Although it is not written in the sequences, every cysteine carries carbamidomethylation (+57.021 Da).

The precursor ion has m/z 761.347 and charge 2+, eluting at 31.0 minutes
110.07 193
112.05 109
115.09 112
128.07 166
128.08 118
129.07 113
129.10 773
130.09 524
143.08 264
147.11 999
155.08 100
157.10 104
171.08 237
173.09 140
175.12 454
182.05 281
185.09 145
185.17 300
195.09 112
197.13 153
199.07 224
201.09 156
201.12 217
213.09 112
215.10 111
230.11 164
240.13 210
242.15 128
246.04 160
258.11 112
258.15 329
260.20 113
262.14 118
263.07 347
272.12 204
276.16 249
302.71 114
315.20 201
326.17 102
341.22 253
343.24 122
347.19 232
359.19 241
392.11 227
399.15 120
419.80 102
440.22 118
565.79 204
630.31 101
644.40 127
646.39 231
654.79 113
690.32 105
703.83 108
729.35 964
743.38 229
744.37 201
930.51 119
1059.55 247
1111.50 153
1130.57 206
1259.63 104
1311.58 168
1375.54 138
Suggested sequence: DM(ox)EAENARLEAEK (confidence 0.99)
Molecular formula: C60H100N18O26S
Matched intensity: 46%
Backbone bonds with an ion: 8 of 12
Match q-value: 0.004
Protein's organism: Caenorhabditis elegans
Precursor neutral mass: 1520.679 Da
Assignments:
110.07 193 ?
112.05 109 ?
115.09 112 ?
128.07 166 ?
128.08 118 ?
129.07 113 ?
129.10 773 y1-H2O
130.09 524 y1-NH3
143.08 264 ?
147.11 999 y1
155.08 100 ?
157.10 104 ?
171.08 237 ?
173.09 140 ?
175.12 454 ?
182.05 281 ?
185.09 145 ?
185.17 300 ?
195.09 112 ?
197.13 153 ?
199.07 224 b2-CH4SO
201.09 156 ?
201.12 217 ?
213.09 112 ?
215.10 111 ?
230.11 164 ?
240.13 210 ?
242.15 128 ?
246.04 160 ?
258.11 112 ?
258.15 329 y2-H2O
260.20 113 ?
262.14 118 ?
263.07 347 b2
272.12 204 ?
276.16 249 y2
302.71 114 ?
315.20 201 ?
326.17 102 ?
341.22 253 ?
343.24 122 ?
347.19 232 y3
359.19 241 ?
392.11 227 b3
399.15 120 ?
419.80 102 ?
440.22 118 ?
565.79 204 y10++
630.31 101 y11++
644.40 127 ?
646.39 231 ?
654.79 113 ?
690.32 105 ?
703.83 108 y12++
729.35 964 prec-CH4SO++
743.38 229 ?
744.37 201 ?
930.51 119 y8
1059.55 247 y9
1111.50 153 b10-CH4SO
1130.57 206 y10
1259.63 104 y11
1311.58 168 b12-CH4SO
1375.54 138 ?

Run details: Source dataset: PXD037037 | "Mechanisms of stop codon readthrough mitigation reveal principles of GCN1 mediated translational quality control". The study covers Caenorhabditis elegans and Homo sapiens. The enzyme used for digestion was trypsin. The instrument in this experiment was Q Exactive HF; ions were fragmented by HCD.